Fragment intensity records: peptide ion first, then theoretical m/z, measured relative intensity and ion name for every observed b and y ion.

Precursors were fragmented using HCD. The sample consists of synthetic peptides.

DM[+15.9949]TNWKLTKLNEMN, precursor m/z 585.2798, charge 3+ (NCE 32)
133.061, 100 <y(1)>
263.070, 25 <b(2)>
264.101, 11 <y(2)>
364.117, 4 <b(3)>
396.671, 2 <b(6)^2>
478.160, 4 <b(4)>
545.800, 4 <y(9)^2>
624.326, 4 <b(10)^2>
664.240, 8 <b(5)>
681.348, 3 <b(11)^2>
695.861, 2 <y(11)^2>
745.869, 6 <b(12)^2>
746.385, 13 <y(12)^2>
748.366, 4 <y(6)>
811.389, 3 <b(13)^2>
849.413, 7 <y(7)>
905.419, 3 <b(7)>
962.498, 5 <y(8)>
1006.466, 4 <b(8)>
1090.593, 2 <y(9)>

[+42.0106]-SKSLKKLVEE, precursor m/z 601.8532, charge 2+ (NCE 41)
148.060, 100 <y(1)>
258.145, 38 <b(2)>
277.103, 33 <y(2)>
345.177, 77 <b(3)>
357.729, 10 <b(6)^2>
376.171, 11 <y(3)>
414.271, 35 <b(7)^2>
458.261, 33 <b(4)>
463.805, 17 <b(8)^2>
537.332, 9 <y(9)^2>
586.356, 37 <b(5)>
617.350, 37 <y(5)>
714.451, 24 <b(6)>
745.445, 31 <y(6)>
827.535, 33 <b(7)>
858.529, 7 <y(7)>
926.603, 14 <b(8)>
945.562, 11 <y(8)>

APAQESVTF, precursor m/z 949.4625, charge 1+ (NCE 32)
169.097, 52 <b(2)>
240.134, 37 <b(3)>
267.134, 34 <y(2)>
368.193, 100 <b(4)>
497.235, 79 <b(5)>
584.267, 60 <b(6)>
683.336, 42 <b(7)>
784.384, 27 <b(8)>